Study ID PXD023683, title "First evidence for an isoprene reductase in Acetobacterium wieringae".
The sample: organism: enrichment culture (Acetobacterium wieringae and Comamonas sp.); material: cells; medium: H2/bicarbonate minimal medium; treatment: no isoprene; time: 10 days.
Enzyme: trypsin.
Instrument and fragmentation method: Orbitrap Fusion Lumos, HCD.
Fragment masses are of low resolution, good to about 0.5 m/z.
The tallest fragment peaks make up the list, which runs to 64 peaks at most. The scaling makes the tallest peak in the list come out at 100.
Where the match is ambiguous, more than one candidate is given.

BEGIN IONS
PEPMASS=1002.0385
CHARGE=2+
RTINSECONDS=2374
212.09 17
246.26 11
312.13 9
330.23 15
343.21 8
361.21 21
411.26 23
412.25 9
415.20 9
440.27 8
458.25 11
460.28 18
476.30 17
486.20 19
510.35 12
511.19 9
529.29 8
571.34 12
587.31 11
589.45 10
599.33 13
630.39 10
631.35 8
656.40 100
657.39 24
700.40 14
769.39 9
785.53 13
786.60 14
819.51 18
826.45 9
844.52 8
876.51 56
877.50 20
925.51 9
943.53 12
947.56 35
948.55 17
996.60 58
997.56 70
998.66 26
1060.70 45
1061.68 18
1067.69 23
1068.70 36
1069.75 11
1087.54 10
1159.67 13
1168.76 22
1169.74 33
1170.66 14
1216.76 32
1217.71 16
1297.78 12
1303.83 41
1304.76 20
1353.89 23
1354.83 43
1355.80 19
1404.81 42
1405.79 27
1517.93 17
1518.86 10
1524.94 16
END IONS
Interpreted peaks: 246.26 = y2, 343.21 = y3-H2O, 361.21 = y3, 415.20 = b4, 458.25 = a5, 460.28 = y4, 486.20 = b5, 571.34 = a6, 599.33 = b6, 656.40 = y6, 657.39 = y6 iso1, 700.40 = b7, 769.39 = b8-H2O, 819.51 = y7, 826.45 = b9-H2O, 844.52 = b9, 876.51 = y8, 877.50 = y8 iso1, 925.51 = b10-H2O, 943.53 = b10, 947.56 = y9, 948.55 = y9 iso1, 1060.70 = y10, 1061.68 = y10 iso1, 1159.67 = y11, 1216.76 = y12, 1217.71 = y12 iso1, 1303.83 = y13, 1304.76 = y13 iso1, 1404.81 = y14, 1405.79 = y14 iso1, 1517.93 = y15, 1518.86 = y15 iso1
Top candidate: GVEEALTSGVLAGYPVVDVK
How sure: 0.99
Modified residues: none
Calculated monoisotopic mass: 2002.0623 Da
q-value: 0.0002
Neutral mass: 2002.062 Da
Order not shown by the fragments: G1-E4, P15-V16, V19-K20